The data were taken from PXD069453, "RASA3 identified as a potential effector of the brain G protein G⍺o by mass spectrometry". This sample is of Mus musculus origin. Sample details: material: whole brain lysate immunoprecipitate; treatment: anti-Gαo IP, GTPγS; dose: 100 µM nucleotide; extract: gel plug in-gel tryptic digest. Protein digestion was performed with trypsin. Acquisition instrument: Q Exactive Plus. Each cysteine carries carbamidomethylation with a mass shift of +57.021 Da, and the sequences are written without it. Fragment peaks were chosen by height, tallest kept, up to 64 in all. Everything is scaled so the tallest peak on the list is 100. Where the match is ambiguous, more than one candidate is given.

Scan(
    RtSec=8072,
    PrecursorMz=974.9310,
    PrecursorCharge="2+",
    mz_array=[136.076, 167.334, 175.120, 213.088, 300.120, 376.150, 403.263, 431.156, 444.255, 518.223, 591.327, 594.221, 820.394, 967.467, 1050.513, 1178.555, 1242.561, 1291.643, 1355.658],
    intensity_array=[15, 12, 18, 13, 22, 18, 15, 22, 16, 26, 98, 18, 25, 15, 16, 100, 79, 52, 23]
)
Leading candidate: YPDSMLGAM(+15.99)FGGDFPTAR
Confidence: probable
Mods: oxidation on M9; Molecular formula: C86H125N21O27S2; Precursor mass error: -1.1 ppm; Share of listed intensity explained: 85%; From protein: BTB/POZ domain-containing protein KCTD6 (Kctd6, Q8BNL5); Taxon: Mus musculus; Order not shown by the fragments: Y1-D3, S4-M5, G7-M9, G11-D13, P15-A17
Fragment assignments: immonium Y = 136.076 | y(1) = 175.120 | int(PD) = 213.088 | int(PDS) = 300.120 | b(3) = 376.150 | y(4) = 444.255 | y(5) = 591.327 | b(5) = 594.221 | y(8) = 820.394 | y(9) = 967.467 | y(12)-64 = 1178.555 | y(12) = 1242.561 | y(13)-64 = 1291.643 | y(13) = 1355.658